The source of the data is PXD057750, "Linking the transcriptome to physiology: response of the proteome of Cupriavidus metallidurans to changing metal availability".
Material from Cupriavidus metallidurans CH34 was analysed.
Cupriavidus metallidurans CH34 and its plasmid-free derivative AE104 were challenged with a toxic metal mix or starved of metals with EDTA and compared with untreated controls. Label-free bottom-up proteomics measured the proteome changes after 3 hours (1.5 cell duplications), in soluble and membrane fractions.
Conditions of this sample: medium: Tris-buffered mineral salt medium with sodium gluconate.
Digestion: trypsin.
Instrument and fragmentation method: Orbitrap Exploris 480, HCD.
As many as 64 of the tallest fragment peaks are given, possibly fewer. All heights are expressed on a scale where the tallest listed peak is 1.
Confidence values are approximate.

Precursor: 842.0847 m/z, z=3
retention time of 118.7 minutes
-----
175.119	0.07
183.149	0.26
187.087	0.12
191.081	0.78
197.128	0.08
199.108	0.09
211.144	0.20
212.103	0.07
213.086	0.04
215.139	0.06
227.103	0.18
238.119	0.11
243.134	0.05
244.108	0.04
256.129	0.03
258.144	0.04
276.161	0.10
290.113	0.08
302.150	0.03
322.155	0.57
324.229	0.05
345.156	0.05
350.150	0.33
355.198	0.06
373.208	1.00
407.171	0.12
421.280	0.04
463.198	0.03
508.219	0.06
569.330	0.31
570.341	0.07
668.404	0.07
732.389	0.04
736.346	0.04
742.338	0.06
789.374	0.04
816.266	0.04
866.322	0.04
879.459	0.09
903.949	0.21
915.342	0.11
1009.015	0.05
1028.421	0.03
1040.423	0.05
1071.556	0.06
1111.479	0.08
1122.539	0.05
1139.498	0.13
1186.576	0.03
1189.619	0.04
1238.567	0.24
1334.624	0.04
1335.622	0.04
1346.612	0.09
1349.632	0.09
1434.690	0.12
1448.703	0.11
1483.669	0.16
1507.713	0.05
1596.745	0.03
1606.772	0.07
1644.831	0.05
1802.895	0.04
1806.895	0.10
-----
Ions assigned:
m/z 373.208: y3 +PEK
m/z 569.330: y5 +PV
m/z 668.404: y6 +V
m/z 1071.556: y10
m/z 1186.576: y11 +D
m/z 1346.612: y12 +C(cam)
m/z 1483.669: y13 +H
m/z 742.338: y13++
m/z 1596.745: y14 +I
m/z 1806.895: y16 +PL
m/z 903.949: y16++
m/z 1009.015: y18++ +PI
m/z 350.150: b2 +YW
m/z 407.171: b3 +G
m/z 508.219: b4 +T
m/z 258.144: y2-H2O
m/z 355.198: y3-H2O
m/z 322.155: a2
m/z 183.149: PI-CO internal
m/z 197.128: VP internal
m/z 199.108: TP internal
m/z 211.144: PI internal
m/z 227.103: PE internal
m/z 238.119: GTP-H2O internal
m/z 244.108: WG internal
m/z 256.129: GTP internal
m/z 324.229: IPL internal
m/z 345.156: WGT internal
m/z 421.280: PIPL internal
m/z 736.346: PLIHC(cam)D internal
Call: YWGTPIPLIHC(cam)DSC(cam)GVVPVPEK
ID confidence: 99%
PTMs: carbamidomethylation on C11 and carbamidomethylation on C14
Formula: C115H174N28O32S2
Precursor error: +1.3 ppm
Intensity explained: 59%
Bond coverage: 12 of 21
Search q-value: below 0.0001
Source protein: Leucine--tRNA ligase (leuS, Q1LJ30)
Taxon: Cupriavidus metallidurans
Neutral mass: 2523.232 Da
Stretches of unproven order: Y1-W2, P5-I6, P7-L8, S13-V16, P18-V19, P20-K22